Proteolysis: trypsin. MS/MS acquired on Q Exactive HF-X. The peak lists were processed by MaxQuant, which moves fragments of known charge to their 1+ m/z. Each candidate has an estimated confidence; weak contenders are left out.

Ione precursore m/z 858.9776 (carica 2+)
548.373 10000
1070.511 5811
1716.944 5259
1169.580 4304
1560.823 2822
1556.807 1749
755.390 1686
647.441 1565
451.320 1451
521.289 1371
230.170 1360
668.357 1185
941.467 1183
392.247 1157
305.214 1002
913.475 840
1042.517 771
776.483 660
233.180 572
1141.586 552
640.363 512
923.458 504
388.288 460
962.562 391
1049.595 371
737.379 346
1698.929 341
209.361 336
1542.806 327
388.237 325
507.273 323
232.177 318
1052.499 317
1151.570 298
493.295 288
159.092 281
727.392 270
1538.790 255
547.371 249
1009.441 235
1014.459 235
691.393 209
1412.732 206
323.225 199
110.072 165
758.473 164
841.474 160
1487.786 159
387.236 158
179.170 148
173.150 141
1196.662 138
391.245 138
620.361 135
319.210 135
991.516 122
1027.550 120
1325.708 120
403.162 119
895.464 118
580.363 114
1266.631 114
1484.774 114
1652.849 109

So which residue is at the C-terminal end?
K = lysine.

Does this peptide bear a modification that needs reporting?
Yes, the following: a TMTpro tag on the N-terminus and a TMTpro tag on K9.

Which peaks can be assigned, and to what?
y1 +K[TMTpro] 451.320; y2 +P 548.373; y3 +V 647.441; y4 +E 776.483; y5 +W 962.562; y6 +S 1049.595; y7 +F 1196.662; y8 +E 1325.708; b1 +[TMTpro]-S 392.247; b2 +E 521.289; b3 +F 668.357; b4 +S 755.390; b5 +W 941.467; b6 +E 1070.511; b7 +V 1169.580; b8 +P 1266.631; y4-H2O 758.473; b4-H2O 737.379; b5-H2O 923.458; b6-H2O 1052.499; b7-H2O 1151.570; a2 493.295; a3 640.363; a4 727.392; a5 913.475; a6 1042.517; a7 1141.586; precursor 1716.944; SWE internal 403.162; Imm-W 159.092; intact tag 305.214

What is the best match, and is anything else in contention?
[TMTpro]-SEFSWEVPK[TMTpro] (confidence 0.99)